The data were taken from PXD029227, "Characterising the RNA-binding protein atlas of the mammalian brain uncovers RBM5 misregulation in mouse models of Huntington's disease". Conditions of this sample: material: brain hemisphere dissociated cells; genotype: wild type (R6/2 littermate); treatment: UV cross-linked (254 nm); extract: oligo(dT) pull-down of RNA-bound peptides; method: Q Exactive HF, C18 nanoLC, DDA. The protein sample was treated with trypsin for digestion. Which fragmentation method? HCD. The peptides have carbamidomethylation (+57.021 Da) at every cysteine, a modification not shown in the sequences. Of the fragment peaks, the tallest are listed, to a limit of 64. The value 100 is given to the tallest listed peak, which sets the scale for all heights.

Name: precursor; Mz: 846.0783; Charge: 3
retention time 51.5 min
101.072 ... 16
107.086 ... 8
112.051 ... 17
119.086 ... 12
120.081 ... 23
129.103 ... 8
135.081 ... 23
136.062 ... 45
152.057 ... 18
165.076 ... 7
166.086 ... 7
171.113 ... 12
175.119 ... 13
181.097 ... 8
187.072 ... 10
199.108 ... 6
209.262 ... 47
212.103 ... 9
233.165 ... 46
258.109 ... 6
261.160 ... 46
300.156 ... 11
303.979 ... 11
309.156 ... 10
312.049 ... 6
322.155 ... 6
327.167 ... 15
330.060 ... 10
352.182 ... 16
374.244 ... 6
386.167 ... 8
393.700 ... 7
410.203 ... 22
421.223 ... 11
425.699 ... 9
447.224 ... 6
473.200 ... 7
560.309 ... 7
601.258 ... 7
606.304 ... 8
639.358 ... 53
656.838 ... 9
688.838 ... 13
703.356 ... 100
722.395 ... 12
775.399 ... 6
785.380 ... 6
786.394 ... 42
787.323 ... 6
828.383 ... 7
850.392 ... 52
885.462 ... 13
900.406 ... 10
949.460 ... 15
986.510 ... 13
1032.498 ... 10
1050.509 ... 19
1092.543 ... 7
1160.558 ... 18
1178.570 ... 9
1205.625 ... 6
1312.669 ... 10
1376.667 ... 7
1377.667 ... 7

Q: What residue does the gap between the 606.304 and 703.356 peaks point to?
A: A residue mass of 97.053, that of proline (P), matches the observed gap of 97.052.

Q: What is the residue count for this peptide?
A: A total of 23 residues.

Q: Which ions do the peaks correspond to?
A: y1 +R 175.119; y2 +M[+15.9949] 322.155; y3 +V 421.223; y5 +GQ 606.304; y6 +P 703.356; y6^2 352.182; y7 +M[+15.9949] 850.392; y7^2 425.699; y8 +V 949.460; y9 +T 1050.509; y10 +Q 1178.570; y12 +PT 1376.667; y12^2 688.838; b2 +FI 261.160; b3 +I 374.244; b5 +GE 560.309; b7 +SQ 775.399; b10 +AGE 1032.498; b11 +Q 1160.558; y6-CH4SO 639.358; y7-CH4SO 786.394; y7-CH4SO^2 393.700; y8-CH4SO 885.462; y9-CH4SO 986.510; y12-CH4SO 1312.669; y12-CH4SO^2 656.838; a2 233.165; IG internal 171.113; PT-H2O internal 181.097; GE internal 187.072; PT internal 199.108; EQ internal 258.109; IGE internal 300.156; QPT-H2O internal 309.156; QPT internal 327.167; QAGE internal 386.167; imm Q 101.072; imm F 120.081; y12 iso1 1377.667

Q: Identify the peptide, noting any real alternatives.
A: FIIGESQAGEQPTQTVM[+15.9949]PGQVM[+15.9949]R, near certain

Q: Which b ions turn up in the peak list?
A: b2, b3, b5, b7, b10 and b11.

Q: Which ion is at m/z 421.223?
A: The ion observed at m/z 421.223 is y3. It represents the last 3 residues (VMR), charge 1+.

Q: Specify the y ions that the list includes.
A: y1, y2, y3, y5, y6, y7, y8, y9, y10 and y12.